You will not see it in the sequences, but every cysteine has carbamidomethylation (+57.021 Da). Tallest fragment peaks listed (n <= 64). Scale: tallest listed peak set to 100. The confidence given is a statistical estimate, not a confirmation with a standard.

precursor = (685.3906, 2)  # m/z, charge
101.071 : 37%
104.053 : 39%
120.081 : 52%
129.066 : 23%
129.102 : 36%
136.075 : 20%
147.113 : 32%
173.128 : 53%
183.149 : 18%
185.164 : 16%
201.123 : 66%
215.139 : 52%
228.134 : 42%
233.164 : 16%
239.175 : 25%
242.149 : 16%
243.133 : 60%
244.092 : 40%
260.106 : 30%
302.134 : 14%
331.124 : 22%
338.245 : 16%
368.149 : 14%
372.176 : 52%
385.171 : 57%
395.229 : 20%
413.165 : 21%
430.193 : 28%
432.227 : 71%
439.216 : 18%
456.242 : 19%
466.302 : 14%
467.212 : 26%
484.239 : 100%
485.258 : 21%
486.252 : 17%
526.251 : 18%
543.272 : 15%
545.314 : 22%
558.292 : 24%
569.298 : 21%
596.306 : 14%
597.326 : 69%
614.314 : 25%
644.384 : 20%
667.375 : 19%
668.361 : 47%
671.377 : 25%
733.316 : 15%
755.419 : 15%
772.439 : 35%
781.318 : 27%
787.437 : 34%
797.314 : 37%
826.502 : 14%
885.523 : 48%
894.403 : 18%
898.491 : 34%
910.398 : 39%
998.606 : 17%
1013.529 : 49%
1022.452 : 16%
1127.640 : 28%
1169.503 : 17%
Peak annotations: 147.113 -> y1, 432.227 -> y4, 545.314 -> y5, 644.384 -> y6, 772.439 -> y7, 885.523 -> y8, 998.606 -> y9, 1127.640 -> y10, 243.133 -> b2, 372.176 -> b3, 485.258 -> b4, 129.102 -> y1-H2O, 755.419 -> y7-NH3, 215.139 -> a2, 101.071 -> imm(Q), 104.053 -> imm(M)
Top hit: LEEIIQVLPGMK (confidence 99%)
Elemental formula: C62H108N14O18S | Calculated mass: 1368.7687 Da | Error: -1.5 ppm | Matched intensity: 30% | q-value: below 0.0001 | Protein: ATP phosphoribosyltransferase (hisG, A0A6N2SX52) | Residues: 224-235 | Species: Bacteroides intestinalis
Probable co-eluting peptide: GADIDNILYFTK, 2+, precursor 685.35. Ions: 129.066 -> b2, 244.092 -> b3, 395.229 -> y3, 558.292 -> y4, 671.377 -> y5, 1013.529 -> y8

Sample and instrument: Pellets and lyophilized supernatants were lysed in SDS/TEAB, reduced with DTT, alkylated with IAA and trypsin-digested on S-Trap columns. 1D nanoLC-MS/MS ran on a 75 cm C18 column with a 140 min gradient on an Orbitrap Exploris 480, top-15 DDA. enzyme=trypsin. Instrument and fragmentation method: Orbitrap Exploris 480, HCD.